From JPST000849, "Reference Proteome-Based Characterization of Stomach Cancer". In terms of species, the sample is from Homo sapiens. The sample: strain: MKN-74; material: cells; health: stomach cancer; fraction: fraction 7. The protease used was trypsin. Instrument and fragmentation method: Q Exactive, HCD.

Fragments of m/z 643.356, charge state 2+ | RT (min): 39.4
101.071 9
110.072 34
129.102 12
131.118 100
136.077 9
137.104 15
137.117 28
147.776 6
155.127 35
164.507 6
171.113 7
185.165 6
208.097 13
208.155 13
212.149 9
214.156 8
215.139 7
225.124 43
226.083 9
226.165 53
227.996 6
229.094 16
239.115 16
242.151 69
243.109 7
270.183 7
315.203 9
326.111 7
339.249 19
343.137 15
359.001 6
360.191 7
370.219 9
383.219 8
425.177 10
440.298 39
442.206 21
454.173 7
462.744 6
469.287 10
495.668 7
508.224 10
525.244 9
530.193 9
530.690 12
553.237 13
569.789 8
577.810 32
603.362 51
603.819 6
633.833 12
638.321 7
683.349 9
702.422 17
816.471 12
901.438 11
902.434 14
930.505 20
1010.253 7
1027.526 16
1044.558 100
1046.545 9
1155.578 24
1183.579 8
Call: LQNNNVYTIAK(+8)
Estimated confidence: 0.99
Other candidates: n/a
Modified residues: a heavy SILAC label on K11; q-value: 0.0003; Organism: Homo sapiens
Assigned peaks: 155.127 y1, 226.165 y2, 339.249 y3, 440.298 y4, 603.362 y5, 702.422 y6, 816.471 y7, 1044.558 y9, 242.151 b2, 683.349 b6, 137.117 y1-H2O, 208.155 y2-H2O, 1027.526 y9-NH3, 577.810 y10-H2O++, 225.124 b2-NH3, 214.156 a2, 215.139 TI internal, 229.094 NN internal, 243.109 QN internal, 343.137 NNN internal, 442.206 NNNV internal, 101.071 imm Q, 136.077 imm Y